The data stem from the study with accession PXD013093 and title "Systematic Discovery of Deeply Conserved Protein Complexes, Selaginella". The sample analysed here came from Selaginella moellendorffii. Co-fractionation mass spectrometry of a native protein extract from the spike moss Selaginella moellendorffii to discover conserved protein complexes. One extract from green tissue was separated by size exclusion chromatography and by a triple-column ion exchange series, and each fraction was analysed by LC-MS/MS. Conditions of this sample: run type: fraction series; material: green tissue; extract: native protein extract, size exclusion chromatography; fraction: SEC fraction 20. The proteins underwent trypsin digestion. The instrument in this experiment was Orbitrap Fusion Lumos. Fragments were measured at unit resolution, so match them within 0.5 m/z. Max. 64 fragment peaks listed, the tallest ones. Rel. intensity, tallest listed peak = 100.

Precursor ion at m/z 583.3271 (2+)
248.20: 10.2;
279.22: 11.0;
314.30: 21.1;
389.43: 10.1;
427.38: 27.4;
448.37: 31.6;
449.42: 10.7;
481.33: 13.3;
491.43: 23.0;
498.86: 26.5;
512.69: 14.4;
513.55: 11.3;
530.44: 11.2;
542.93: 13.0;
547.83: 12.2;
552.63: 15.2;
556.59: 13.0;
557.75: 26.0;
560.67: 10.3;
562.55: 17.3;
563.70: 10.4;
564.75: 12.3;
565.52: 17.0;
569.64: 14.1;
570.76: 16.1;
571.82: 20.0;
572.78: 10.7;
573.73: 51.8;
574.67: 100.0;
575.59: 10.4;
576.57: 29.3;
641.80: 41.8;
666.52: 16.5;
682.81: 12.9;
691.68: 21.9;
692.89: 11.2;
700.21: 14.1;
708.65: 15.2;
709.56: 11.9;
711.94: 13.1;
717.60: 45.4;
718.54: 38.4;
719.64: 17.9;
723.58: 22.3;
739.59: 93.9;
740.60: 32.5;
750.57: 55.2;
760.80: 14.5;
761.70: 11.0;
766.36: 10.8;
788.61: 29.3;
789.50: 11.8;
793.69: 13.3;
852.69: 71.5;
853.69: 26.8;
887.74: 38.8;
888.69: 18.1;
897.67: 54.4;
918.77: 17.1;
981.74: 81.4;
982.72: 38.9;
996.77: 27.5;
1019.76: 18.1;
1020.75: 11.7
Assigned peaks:
248.20: y2+ +TK
448.37: y4+ +SL
576.57: y5+ +Q
739.59: y6+ +Y
852.69: y7+ +L
981.74: y8+ +E
491.43: y8++
314.30: b3+ +ALE
427.38: b4+ +L
918.77: b8+
1019.76: b9+ +T
574.67: p-H2O++
449.42: y4+ 13C
740.60: y6+ 13C
853.69: y7+ 13C
982.72: y8+ 13C
1020.75: b9+ 13C
Top candidate: ALELYQSLTK, 0.99
PTMs: none; Chemical formula: C53H88N12O17; Calculated monoisotopic mass: 1164.6390 Da; Precursor mass error: +0.5 ppm; Bond coverage: 7 of 9; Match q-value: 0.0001; Measured neutral mass: 1164.640 Da